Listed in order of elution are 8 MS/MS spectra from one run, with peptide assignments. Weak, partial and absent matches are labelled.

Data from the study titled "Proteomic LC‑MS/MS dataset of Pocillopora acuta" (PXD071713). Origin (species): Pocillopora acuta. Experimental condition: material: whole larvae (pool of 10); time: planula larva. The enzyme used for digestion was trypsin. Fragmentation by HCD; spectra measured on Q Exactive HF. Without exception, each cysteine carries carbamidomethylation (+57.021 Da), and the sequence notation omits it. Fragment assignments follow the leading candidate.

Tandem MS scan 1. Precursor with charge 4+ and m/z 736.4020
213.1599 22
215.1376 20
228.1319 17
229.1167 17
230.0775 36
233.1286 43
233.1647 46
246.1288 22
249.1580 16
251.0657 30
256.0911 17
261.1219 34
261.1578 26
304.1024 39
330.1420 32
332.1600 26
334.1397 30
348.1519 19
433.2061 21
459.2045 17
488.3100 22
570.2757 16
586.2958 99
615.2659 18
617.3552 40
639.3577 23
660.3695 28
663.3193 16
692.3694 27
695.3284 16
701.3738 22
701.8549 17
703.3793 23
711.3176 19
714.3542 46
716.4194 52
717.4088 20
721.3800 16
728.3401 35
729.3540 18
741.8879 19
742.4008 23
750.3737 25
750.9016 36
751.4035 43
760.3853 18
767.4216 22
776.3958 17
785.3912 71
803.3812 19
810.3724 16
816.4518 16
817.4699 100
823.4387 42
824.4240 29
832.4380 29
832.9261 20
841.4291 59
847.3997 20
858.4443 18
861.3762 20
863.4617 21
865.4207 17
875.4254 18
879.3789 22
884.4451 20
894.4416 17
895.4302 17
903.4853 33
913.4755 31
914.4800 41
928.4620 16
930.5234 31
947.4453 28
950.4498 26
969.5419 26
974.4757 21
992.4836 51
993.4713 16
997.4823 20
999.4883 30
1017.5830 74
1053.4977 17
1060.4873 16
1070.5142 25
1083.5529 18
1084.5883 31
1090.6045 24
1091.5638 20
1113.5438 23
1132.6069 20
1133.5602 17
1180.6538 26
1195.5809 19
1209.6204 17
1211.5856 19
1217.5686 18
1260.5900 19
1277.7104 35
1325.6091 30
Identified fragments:
y7 817.4699
y9 1017.5830
b8 841.4291
y6 716.4194
b14²⁺ isotope 751.4035
b8-H2O 823.4387
y5 617.3552
b14²⁺ 750.9016
b2 230.0775
y11 1277.7104
b15²⁺ 832.4380
b8-NH3 824.4240
b13-H2O²⁺ 692.3694
y10 1180.6538
int. PAY 332.1600
b9 969.5419
y11²⁺ 639.3577
b20³⁺ 742.4008
b13²⁺ 701.3738
y4 488.3100
int. PAYT 433.2061
b18-NH3²⁺ 997.4823
b7-NH3 711.3176
b14-H2O²⁺ 741.8879
b6 615.2659
Peptide candidates:
* DNAGKEILKPAYTVYPYSLTVEEIVK picked at isotope +2	confident
Elemental formula: C136H214N30O42 | Matched intensity: 32% | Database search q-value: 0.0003 | Neutral mass: 2941.579 Da (M+2 peak)

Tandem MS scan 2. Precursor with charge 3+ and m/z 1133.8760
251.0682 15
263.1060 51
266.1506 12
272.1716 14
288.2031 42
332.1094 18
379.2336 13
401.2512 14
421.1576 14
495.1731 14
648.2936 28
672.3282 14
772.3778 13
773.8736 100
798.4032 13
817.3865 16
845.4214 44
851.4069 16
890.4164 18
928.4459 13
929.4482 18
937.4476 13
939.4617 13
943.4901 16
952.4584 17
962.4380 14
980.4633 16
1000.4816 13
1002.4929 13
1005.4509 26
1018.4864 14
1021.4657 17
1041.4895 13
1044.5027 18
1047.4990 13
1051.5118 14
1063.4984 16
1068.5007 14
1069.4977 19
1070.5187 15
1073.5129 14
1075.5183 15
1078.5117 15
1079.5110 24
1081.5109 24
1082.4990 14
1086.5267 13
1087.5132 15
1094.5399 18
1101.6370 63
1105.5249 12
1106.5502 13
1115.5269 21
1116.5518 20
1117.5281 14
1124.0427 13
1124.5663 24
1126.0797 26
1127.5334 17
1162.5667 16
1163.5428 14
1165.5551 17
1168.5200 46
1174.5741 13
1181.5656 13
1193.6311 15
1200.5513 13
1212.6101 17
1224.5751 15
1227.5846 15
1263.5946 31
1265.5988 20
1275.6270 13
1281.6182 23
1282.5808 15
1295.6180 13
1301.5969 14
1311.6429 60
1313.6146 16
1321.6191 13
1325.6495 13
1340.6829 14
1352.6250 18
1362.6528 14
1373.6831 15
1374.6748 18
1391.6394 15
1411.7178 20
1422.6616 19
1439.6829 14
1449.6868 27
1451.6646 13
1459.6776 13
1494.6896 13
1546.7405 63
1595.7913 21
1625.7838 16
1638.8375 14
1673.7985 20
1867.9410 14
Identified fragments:
y13²⁺ 773.8736
y13 1546.7405
y9 1168.5200
y7 845.4214
b12-H2O 1263.5946
y12 1449.6868
y8 1005.4509
b10 1081.5109
b12 1281.6182
y11 1352.6250
a9 952.4584
p-NH3³⁺ 1127.5334
b11-H2O 1162.5667
b10-H2O 1063.4984
b9 980.4633
b8 817.3865
b11-NH3 1163.5428
int. YCP 421.1576
b9-H2O 962.4380
int. PPAI 379.2336
int. PPA 266.1506
Peptide candidates:
* AGLTQSCVYTVTVLDNEPPAIYCPQNMEVK picked at isotope +2	leaning
* AGLTQSCVYTVTVLDN[+0.9840]EPPAIYCPQNMEVK picked at isotope +1	doubtful
Neutral mass: 3398.606 Da (M+2 peak)

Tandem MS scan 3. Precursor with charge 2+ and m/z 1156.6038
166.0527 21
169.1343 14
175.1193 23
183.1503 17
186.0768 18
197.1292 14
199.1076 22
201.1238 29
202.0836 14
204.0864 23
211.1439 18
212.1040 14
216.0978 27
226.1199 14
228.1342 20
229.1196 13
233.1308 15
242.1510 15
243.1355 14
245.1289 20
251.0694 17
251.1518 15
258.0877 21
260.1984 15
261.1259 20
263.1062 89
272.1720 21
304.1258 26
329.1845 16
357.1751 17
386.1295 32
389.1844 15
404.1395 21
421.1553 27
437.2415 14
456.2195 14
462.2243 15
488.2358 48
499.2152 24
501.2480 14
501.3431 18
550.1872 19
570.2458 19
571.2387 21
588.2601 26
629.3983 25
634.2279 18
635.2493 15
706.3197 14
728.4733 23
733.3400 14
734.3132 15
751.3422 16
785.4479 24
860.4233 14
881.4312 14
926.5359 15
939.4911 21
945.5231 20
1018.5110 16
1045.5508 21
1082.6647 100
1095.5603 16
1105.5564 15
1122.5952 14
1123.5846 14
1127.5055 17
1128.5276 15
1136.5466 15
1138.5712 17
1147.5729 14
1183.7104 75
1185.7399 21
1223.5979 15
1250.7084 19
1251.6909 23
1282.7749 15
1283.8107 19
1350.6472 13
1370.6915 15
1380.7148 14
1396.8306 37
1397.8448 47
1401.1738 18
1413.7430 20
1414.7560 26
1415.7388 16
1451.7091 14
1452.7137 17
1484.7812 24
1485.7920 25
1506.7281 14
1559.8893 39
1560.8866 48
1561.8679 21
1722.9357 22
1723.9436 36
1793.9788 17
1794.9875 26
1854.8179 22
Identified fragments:
y10 1082.6647
y11 1183.7104
y14 isotope 1560.8866
y13 isotope 1397.8448
y14 1559.8893
y13 1396.8306
y15 isotope 1723.9436
b4-H2O 386.1295
b6 588.2601
y16 isotope 1794.9875
y5 629.3983
b5-H2O 499.2152
y6 728.4733
y15 1722.9357
b6-NH3 571.2387
y19-H2O²⁺ 1045.5508
b4 404.1395
y17-NH3²⁺ 945.5231
b6-H2O 570.2458
y4 501.3431
b10 1127.5055
y16 1793.9788
y12 1282.7749
b7-NH3 734.3132
y2 260.1984
Peptide candidates:
* DSNSLAYYNVTPASVVQLQLK picked at isotope +2	confident
Elemental formula: C103H164N26O34 | Matched intensity: 35% | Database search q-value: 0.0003 | Neutral mass: 2311.193 Da (M+2 peak)

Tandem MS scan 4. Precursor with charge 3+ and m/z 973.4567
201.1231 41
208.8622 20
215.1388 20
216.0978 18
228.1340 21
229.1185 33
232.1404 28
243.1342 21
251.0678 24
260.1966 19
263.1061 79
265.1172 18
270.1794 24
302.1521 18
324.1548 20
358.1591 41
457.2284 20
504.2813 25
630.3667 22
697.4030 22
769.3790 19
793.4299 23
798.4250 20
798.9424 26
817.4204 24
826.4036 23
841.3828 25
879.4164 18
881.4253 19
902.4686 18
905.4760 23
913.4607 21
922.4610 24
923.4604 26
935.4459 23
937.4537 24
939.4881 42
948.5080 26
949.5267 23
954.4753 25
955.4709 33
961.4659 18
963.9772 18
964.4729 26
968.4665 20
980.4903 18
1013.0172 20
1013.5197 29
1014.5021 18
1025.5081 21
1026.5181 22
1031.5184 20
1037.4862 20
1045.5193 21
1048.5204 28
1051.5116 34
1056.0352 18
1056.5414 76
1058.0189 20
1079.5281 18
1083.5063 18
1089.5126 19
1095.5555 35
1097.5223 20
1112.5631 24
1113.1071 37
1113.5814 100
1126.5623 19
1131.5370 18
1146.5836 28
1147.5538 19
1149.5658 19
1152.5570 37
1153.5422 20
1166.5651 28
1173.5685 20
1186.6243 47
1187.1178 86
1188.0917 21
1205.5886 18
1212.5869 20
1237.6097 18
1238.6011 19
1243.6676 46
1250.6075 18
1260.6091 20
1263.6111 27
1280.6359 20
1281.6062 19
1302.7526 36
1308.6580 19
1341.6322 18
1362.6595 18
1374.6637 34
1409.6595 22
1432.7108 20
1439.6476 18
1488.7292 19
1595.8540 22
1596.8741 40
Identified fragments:
y10 1152.5570
y9 1051.5116
y8 isotope 923.4604
y8 922.4610
b3 270.1794
y7 793.4299
y12 1409.6595
y6 630.3667
y11 1280.6359
y2 260.1966
Peptide candidates:
* GVLACLDGYM[+15.9949]N[+0.9840]IALEQTEEYANGQLK picked at isotope +1	leaning
* GVLACLDGYM[+15.9949]NIALEQTEEYANGQLK picked at isotope +2	doubtful
Neutral mass: 2917.348 Da (M+1 peak)

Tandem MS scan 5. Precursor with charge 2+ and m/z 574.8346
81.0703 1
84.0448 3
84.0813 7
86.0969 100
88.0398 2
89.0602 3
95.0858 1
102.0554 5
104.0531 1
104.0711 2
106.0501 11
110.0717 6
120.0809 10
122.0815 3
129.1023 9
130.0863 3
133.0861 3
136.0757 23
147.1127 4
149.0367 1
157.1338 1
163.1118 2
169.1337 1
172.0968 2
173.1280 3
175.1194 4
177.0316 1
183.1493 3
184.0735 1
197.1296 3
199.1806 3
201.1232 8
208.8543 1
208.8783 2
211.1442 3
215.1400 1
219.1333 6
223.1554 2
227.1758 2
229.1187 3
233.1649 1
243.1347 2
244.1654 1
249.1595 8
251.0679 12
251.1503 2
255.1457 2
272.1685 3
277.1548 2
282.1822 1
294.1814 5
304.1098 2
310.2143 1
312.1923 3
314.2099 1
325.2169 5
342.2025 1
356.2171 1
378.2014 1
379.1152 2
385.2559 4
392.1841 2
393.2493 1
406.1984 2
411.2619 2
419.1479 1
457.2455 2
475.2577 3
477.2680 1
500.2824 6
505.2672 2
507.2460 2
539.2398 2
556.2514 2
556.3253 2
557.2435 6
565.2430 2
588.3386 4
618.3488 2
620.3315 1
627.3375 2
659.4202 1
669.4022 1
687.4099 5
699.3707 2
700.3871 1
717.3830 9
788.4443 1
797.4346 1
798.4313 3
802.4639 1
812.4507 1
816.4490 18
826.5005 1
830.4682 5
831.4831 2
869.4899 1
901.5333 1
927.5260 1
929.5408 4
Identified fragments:
immonium L/I 86.0969
immonium Y 136.0757
b7 816.4490
y1 106.0501
int. PLTYLE 717.3830
y2-H2O 201.1232
int. YL-CO 249.1595
y2 219.1333
immonium E 102.0554
int. PLT-H2O 294.1814
b6 687.4099
int. PLTYL 588.3386
b8 929.5408
int. LL-CO 199.1806
immonium E-H2O 84.0448
int. PLTY 475.2577
b2 197.1296
int. PL 211.1442
b7-H2O 798.4313
int. PLT 312.1923
int. PL-CO 183.1493
int. YL 277.1548
int. LL 227.1758
int. LE 243.1347
int. TYLE 507.2460
y1-H2O 88.0398
b4 411.2619
int. YLE 406.1984
int. LT 215.1400
a2 169.1337
int. LTY 378.2014
y3-H2O 314.2099
b3 310.2143
int. LEL 356.2171
b6-H2O 669.4022
b4-H2O 393.2493
Peptide candidates:
* VPLTYLELLS picked at isotope +1	confident
Elemental formula: C55H90N10O16 | Matched intensity: 60% | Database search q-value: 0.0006 | Neutral mass: 1147.655 Da (M+1 peak)

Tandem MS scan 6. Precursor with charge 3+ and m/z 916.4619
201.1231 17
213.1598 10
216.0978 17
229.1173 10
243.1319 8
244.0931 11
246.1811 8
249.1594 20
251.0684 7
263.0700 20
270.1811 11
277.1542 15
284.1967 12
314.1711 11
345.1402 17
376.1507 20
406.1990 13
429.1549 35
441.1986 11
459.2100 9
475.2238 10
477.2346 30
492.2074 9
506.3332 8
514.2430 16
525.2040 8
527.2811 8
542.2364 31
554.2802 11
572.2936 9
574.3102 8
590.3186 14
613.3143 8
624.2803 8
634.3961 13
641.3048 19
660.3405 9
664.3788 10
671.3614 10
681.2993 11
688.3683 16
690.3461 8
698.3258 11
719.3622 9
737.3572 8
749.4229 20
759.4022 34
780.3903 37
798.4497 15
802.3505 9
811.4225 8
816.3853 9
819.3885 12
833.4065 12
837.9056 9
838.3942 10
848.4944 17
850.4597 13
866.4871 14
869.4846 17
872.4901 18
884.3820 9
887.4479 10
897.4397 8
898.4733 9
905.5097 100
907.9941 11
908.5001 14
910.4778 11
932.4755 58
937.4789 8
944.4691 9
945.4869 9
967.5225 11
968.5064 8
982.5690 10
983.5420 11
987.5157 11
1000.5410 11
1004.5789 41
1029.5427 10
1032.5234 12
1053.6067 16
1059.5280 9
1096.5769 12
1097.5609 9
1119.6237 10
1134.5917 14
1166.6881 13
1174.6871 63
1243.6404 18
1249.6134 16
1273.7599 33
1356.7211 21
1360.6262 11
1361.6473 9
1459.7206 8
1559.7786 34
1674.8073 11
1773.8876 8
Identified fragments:
y7 759.4022
y8 872.4901
a2 201.1231
y6 688.3683
b4-H2O 441.1986
y9 1000.5410
b5-H2O 554.2802
b2 229.1173
b6 671.3614
b4 459.2100
b5 572.2936
y13 1459.7206
Peptide candidates:
* DLETLVSSLQAECADLQLANGELQK picked at isotope +2	fairly confident
Elemental formula: C115H193N31O44S | Matched intensity: 11% | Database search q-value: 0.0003 | Neutral mass: 2746.364 Da (M+2 peak)

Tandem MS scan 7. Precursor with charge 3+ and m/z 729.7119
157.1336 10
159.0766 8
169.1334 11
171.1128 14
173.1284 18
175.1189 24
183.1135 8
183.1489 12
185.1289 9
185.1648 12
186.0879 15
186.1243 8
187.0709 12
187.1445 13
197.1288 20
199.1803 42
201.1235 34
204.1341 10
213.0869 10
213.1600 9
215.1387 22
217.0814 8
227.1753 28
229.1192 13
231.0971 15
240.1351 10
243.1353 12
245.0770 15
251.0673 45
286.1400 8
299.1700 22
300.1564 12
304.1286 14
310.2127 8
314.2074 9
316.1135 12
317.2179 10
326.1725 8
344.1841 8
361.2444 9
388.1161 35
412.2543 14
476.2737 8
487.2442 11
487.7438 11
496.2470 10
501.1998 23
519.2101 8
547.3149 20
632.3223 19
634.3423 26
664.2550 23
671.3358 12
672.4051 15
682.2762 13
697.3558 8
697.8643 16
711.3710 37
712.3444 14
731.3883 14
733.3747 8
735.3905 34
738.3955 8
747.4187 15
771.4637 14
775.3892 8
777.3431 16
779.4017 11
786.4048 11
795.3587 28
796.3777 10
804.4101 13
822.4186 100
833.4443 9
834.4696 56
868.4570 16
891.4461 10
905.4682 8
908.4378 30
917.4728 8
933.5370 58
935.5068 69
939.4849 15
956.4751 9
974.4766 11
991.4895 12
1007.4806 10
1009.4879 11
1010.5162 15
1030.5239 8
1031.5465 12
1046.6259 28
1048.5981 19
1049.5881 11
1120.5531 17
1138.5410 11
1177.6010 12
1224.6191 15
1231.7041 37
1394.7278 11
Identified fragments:
y8 822.4186
y9 935.5068
y15²⁺ 834.4696
b3-H2O 388.1161
y7 735.3905
b7 908.4378
b6 795.3587
y6 634.3423
b5-H2O 664.2550
b4-H2O 501.1998
y5 547.3149
y10 1048.5981
b6-H2O 777.3431
a2 231.0971
b5 682.2762
y8-H2O 804.4101
b8-H2O 991.4895
y10-NH3 1031.5465
b8 1009.4879
b9 1138.5410
int. IIS 314.2074
y3 361.2444
b4 519.2101
int. LTE 344.1841
y4 476.2737
int. LTE-H2O 326.1725
Peptide candidates:
* EEM[+15.9949]LYLLTEIISTSADTIK picked at isotope +1	confident
Elemental formula: C96H160N20O35S | Matched intensity: 36% | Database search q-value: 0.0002 | Neutral mass: 2186.114 Da (M+1 peak)

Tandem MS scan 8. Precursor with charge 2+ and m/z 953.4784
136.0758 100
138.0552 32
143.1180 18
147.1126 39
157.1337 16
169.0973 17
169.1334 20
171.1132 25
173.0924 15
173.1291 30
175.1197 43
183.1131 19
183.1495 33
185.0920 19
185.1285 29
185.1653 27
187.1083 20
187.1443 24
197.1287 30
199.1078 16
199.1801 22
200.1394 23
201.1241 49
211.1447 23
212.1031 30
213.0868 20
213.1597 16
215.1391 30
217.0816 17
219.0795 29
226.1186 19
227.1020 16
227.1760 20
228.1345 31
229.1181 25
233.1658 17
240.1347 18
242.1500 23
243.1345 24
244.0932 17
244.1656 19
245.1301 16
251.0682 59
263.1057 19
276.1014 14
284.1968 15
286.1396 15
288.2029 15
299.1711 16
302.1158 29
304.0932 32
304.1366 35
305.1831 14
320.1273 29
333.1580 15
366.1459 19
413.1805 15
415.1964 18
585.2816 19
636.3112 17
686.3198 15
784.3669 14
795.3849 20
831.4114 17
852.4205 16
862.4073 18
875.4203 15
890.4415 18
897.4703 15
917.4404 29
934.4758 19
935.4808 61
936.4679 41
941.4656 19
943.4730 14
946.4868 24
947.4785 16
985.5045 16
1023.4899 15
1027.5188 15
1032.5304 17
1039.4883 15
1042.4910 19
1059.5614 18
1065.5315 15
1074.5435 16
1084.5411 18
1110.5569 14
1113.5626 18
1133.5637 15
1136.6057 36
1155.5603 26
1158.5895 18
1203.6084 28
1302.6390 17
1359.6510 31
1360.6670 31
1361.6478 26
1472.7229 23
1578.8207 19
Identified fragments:
immonium Y 136.0758
y1 147.1126
y11 1359.6510
b3 320.1273
b2 219.0795
b3-H2O 302.1158
y9 1155.5603
y12 1472.7229
y8 1042.4910
b4-H2O 415.1964
y10 1302.6390
y4 636.3112
Peptide candidates:
* AM[+15.9949]TILGFLTFASYYYK picked at isotope +1	confident
Elemental formula: C93H133N17O24S | Matched intensity: 16% | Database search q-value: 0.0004 | Neutral mass: 1904.942 Da (M+1 peak)